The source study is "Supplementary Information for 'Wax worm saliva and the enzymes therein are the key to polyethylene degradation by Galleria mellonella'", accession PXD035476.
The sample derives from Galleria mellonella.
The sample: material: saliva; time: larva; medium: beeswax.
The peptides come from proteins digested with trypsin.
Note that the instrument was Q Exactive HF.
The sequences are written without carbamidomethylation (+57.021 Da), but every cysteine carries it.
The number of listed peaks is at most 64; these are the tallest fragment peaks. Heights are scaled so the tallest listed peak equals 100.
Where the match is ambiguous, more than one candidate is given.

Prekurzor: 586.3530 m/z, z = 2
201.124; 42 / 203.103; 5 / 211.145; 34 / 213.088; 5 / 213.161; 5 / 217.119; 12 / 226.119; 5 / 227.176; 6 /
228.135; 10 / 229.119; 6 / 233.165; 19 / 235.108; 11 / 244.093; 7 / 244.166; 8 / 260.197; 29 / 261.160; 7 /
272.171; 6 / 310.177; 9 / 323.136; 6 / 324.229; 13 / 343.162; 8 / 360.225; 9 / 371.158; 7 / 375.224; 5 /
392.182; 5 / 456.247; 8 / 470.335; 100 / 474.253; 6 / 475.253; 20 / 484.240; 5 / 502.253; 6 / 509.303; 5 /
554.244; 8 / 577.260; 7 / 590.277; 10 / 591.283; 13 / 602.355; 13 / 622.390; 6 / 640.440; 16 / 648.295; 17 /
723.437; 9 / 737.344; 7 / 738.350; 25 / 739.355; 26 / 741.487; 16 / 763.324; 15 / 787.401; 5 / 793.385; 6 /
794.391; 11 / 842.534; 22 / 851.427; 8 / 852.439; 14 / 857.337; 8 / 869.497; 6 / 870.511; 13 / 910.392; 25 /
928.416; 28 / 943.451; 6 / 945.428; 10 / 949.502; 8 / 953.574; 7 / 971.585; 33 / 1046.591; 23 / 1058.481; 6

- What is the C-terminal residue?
  K (lysine).

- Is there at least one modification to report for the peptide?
  No, none to report.

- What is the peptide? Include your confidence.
  #1 TVETTGIPLIK | secure, 99%

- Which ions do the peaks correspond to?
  {"260.197": "y2", "470.335": "y4", "640.440": "y6", "741.487": "y7", "842.534": "y8", "971.585": "y9", "201.124": "b2", "953.574": "y9-H2O", "324.229": "internal IPL"}